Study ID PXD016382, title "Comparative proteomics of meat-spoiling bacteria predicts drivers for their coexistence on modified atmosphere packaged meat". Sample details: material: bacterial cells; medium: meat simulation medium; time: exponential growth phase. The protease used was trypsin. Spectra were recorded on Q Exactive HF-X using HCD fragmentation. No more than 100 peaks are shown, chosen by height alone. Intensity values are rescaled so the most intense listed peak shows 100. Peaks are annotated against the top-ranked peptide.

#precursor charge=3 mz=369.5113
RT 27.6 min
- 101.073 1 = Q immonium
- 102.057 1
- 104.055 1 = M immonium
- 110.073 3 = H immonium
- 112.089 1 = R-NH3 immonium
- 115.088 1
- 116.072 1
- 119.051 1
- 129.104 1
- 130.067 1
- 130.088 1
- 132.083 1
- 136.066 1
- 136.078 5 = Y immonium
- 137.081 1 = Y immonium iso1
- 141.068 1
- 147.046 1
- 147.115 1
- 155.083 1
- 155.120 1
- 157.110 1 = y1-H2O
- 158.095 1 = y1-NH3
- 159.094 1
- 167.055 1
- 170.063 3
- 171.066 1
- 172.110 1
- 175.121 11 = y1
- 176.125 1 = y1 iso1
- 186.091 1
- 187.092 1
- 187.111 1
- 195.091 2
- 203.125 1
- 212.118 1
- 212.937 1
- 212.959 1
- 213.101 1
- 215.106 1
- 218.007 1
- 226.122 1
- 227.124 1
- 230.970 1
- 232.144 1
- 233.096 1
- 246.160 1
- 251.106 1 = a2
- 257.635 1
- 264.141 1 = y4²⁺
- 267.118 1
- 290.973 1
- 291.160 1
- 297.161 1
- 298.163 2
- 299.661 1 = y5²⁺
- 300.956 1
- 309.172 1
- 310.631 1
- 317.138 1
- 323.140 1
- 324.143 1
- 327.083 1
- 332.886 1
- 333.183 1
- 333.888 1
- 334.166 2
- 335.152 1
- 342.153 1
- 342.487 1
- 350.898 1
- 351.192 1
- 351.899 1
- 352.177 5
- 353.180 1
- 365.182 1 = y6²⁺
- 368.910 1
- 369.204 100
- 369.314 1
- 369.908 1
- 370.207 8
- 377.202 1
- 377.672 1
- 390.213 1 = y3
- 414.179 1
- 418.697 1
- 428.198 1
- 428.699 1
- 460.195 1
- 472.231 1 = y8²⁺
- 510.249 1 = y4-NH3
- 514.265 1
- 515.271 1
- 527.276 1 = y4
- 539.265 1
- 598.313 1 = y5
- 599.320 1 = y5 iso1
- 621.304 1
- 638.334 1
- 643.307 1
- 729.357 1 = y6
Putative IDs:
1) YDVMAHSQR, very strong
Monoisotopic mass: 1105.4975 Da; Mass error: +13.2 ppm; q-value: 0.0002; Residues the ladder does not order: D2-V3, S7-Q8